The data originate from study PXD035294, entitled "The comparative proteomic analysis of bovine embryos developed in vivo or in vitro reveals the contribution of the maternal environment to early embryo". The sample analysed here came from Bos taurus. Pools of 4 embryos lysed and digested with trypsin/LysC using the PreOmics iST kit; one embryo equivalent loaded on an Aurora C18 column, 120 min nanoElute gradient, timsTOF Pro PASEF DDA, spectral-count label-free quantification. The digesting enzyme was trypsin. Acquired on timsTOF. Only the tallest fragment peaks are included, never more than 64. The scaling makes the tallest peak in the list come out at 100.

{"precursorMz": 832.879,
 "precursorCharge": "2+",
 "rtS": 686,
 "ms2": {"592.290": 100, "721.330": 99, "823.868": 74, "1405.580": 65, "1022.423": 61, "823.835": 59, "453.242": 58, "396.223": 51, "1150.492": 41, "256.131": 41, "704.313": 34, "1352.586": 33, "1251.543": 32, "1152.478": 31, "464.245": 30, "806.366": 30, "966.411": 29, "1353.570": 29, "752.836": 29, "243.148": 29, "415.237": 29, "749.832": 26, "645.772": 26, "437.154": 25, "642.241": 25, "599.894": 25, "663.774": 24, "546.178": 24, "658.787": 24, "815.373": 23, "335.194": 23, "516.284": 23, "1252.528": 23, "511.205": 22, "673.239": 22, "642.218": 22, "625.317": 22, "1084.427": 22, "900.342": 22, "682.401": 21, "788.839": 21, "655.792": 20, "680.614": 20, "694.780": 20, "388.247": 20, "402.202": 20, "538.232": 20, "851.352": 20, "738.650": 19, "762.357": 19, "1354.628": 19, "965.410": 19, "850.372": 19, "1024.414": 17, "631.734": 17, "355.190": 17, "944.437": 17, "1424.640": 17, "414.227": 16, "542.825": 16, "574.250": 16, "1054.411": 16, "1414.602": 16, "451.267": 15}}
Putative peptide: AAVATTQGDEEGAETSK
Probability: 99%
Molecular formula: C66H109N19O31 | Calculated mass: 1663.7537 Da | Protein match: Nucleolar complex protein 2 homolog (NOC2L, Q3SYU1) | Location: 174-190
Identified fragments: 335.194 y3 | 592.290 y6 | 721.330 y7 | 850.372 y8 | 965.410 y9 | 1022.423 y10 | 1150.492 y11 | 1251.543 y12 | 1352.586 y13 | 414.227 b5 | 944.437 b10 | 704.313 y7-NH3 | 1405.580 y14-H2O | 752.836 y15-H2O(2+) | 788.839 y16-NH3(2+) | 396.223 b5-H2O | 1414.602 b15-NH3 | 823.868 parent-H2O(2+) | 402.202 ATTQ internal